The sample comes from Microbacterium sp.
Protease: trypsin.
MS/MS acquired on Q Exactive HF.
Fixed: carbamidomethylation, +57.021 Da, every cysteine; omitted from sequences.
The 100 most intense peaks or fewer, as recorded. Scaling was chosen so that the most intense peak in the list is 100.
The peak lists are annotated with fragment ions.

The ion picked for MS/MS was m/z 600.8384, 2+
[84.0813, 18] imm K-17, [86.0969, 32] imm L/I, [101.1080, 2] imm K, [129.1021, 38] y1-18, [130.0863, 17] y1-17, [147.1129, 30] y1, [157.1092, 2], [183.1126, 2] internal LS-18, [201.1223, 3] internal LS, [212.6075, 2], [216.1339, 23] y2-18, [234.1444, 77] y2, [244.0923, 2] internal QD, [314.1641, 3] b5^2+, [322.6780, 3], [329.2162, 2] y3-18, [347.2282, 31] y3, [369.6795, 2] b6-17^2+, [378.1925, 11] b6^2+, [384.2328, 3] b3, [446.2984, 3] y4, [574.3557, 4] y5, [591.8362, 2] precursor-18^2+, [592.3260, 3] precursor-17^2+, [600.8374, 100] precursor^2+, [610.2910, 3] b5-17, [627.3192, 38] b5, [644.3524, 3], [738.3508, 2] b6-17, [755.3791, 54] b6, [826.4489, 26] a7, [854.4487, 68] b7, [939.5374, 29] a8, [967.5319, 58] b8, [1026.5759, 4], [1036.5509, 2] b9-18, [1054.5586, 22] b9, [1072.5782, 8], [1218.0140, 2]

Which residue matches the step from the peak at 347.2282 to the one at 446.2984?
The two peaks differ by 99.0702; this matches valine (V), residue mass 99.0684.

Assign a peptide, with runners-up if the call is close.
* RLNQDQVLSK (secure, 99%)

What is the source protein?
50S ribosomal protein L35 (rpmI, A0ACD4BA93, Microbacterium maritypicum), residues 43 to 52.

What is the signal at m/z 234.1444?
The ion y2 gives the peak at m/z 234.1444; it corresponds to the last 2 residues (SK), charge 1+.

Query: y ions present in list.
y1, y2, y3, y4 and y5.